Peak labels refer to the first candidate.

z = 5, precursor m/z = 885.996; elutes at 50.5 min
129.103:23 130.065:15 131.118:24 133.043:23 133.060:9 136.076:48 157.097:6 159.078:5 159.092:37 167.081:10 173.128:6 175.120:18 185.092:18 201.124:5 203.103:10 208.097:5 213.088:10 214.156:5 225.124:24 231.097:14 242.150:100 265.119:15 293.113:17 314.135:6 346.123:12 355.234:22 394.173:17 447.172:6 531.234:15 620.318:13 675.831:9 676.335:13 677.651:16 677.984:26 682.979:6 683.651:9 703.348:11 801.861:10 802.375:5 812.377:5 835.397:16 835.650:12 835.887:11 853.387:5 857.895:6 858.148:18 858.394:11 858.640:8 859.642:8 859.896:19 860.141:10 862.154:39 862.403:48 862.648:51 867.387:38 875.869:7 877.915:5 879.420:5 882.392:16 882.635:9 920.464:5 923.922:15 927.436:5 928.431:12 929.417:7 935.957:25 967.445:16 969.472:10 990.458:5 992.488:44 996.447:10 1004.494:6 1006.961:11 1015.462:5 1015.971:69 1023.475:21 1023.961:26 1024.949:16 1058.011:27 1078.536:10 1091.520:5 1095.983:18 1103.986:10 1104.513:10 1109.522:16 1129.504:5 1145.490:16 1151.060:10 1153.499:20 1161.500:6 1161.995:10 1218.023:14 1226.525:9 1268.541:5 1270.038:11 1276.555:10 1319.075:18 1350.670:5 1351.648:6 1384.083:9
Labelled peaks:
394.173: y3 +SC(+57.02)K
531.234: y4 +H
801.861: y12^2
867.387: y13^2 +M
923.922: y14^2 +I
967.445: y15^2 +S
1015.971: y16^2 +P
677.651: y16^3
1095.983: y17^2 +C(+57.02)
1153.499: y18^2 +D
1218.023: y19^2 +E
1268.541: y20^2 +T
1319.075: y21^2 +T
242.150: b2 +IQ
355.234: b3 +I
1078.536: b9
1350.670: b12 +SGQ
675.831: b12^2
996.447: b17^2
129.103: y1-H2O
1006.961: y16-H2O^2
225.124: b2-NH3
214.156: a2
882.392: precursor-H2O^5
346.123: internal TED
447.172: internal TTED
133.043: imm. C(cam)
136.076: imm. Y
676.335: b12^2 iso1
677.984: y16^3 iso1
Suggested sequence: IQIFEKGDFSGQM(+15.99)YETTEDC(+57.02)PSIMEQ(+0.98)FHMREIHSC(+57.02)K
ID confidence: 0.80
Competing matches: something unlisted (prob. 0.20)

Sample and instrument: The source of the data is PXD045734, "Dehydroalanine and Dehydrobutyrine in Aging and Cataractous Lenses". The origin of the sample is Homo sapiens. Cleavage enzyme: trypsin. Note that the data were acquired on Q Exactive with HCD fragmentation.